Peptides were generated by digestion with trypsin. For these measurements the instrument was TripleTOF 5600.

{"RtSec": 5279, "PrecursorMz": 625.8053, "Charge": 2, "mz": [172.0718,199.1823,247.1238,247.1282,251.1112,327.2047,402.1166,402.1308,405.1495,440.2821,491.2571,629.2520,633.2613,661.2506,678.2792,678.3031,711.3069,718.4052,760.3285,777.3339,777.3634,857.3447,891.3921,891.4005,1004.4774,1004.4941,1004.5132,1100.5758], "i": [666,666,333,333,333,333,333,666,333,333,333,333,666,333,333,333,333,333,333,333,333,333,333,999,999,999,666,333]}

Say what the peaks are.
247.1282: y2 +ID, 402.1308: b4, 678.2792: b6 +YL, 891.3921: b8 +VN, 1004.4774: b9 +L, 661.2506: b6-NH3, 760.3285: b7-NH3, 327.2047: int. LVN, 491.2571: int. DYLV

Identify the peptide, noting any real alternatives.
DGNDYLVNLID - almost certain

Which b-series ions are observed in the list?
b4, b6, b8 and b9.

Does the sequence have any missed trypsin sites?
No missed cleavages.

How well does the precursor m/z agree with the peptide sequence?
theoretical_mz=625.7986; error=+10.7 ppm.